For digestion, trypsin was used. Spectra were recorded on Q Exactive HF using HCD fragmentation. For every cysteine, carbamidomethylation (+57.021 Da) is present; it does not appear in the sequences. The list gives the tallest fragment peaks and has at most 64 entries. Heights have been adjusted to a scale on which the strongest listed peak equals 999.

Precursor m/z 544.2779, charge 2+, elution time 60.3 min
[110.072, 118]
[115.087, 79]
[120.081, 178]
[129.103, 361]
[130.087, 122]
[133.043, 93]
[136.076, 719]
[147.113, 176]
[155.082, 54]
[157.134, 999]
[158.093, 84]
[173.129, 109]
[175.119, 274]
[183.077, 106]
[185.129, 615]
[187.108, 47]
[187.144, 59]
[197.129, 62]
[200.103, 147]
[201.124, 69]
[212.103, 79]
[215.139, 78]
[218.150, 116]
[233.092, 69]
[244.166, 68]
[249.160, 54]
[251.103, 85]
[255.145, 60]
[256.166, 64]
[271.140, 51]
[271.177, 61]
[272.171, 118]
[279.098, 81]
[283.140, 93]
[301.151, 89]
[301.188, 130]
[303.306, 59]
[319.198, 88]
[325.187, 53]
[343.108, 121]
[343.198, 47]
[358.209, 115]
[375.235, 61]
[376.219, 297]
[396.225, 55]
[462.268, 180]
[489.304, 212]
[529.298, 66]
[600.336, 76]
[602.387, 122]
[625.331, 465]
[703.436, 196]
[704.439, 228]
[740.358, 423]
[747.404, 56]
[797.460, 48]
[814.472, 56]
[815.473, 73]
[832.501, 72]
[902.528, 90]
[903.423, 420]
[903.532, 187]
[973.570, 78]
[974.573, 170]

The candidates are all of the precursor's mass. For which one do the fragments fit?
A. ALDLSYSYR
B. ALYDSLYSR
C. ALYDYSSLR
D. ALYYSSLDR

Option C.

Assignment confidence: very high, 99%
Fragment ions: [(175.119, "y1"), (375.235, "y3"), (462.268, "y4"), (625.331, "y5"), (740.358, "y6"), (903.423, "y7"), (185.129, "b2"), (158.093, "y1-NH3"), (271.177, "y2-NH3"), (358.209, "y3-NH3"), (157.134, "a2"), (173.129, "int(SL-CO)"), (201.124, "int(SL)"), (233.092, "int(YS-H2O)"), (251.103, "int(YS)"), (279.098, "int(YD)"), (136.076, "immonium Y")]
Probable co-eluting peptide: IAAQTLLGTAK (2+), giving y1 147.113, y2 218.150, b3 256.166, y3 319.198, y4 376.219, y5 489.304, y6 602.387, y7 703.436, y9 902.528, y10 973.570